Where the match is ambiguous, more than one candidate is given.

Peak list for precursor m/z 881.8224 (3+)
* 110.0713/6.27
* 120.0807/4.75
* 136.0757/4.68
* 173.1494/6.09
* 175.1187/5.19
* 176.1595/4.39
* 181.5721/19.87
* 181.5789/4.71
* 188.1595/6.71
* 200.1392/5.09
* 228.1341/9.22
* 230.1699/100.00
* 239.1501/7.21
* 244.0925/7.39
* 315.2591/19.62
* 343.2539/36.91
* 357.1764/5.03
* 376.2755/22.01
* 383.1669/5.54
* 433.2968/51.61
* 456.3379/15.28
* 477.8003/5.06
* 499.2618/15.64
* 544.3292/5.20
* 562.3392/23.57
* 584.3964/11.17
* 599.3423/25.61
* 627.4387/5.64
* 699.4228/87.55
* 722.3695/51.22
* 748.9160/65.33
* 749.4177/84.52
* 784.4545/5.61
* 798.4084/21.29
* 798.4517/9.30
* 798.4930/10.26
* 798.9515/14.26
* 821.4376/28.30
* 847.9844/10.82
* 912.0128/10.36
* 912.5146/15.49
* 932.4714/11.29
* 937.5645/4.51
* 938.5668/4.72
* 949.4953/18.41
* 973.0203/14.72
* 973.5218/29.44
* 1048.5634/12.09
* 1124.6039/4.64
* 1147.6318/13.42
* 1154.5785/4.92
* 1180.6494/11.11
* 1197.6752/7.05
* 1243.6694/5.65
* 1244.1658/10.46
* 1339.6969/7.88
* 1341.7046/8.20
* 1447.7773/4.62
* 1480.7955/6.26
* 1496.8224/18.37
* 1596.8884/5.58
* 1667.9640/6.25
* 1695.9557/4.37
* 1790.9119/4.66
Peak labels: 376.2755 y1+; 433.2968 y2+; 562.3392 y3+; 722.3695 y4+; 821.4376 y5+; 949.4953 y6+; 1048.5634 y7+; 1147.6318 y8+; 973.0203 y15++; 343.2539 b1+; 456.3379 b2+; 584.3964 b3+; 699.4228 b4+; 798.4930 b5+; 477.8003 b6++; 1197.6752 b8+; 599.3423 b8++; 1496.8224 b11+; 748.9160 b11++; 798.4517 b12++; 847.9844 b13++; 912.0128 b14++; 544.3292 y3-H2O+; 932.4714 y6-NH3+; 937.5645 b6-NH3+; 1180.6494 b8-NH3+; 315.2591 a1+; 200.1392 internal-VQ-CO; 228.1341 internal-VQ; 244.0925 internal-QD; 357.1764 internal-LQD; 499.2618 internal-QDVR; 230.1699 whole tag; 749.4177 b11++ M+1; 798.9515 b12++ M+1; 912.5146 b14++ M+1; 938.5668 b6-NH3+ M+1; 973.5218 y15++ M+1
Leading candidate: [TMT6plex]-LLQDVRQDLADVVQVC[Carbamidomethyl]EGK[TMT6plex]
Estimated confidence: 99%
Formula: C108[13C]8H197N29[15N]2O36S
Theoretical neutral mass: 2642.4467 Da
Share of listed intensity explained: 83%
Backbone bonds with an ion: 15 of 18
Organism: Mus musculus
Observed mass: 2642.445 Da

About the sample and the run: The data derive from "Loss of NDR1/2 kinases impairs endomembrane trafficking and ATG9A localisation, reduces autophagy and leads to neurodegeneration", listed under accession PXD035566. Origin (species): Mus musculus. Sample conditions: strain: C57BL/6J background; material: hippocampus; time: postnatal day 20; extract: total proteome (phospho-enrichment flow-through), high-pH reversed-phase fraction; tmt mix: 5 control and 5 Ndr1/2 double knockout hippocampi; fraction: high-pH fraction 4. The peptides come from proteins digested with trypsin. For these measurements the instrument was Orbitrap Eclipse and fragmentation was done by HCD.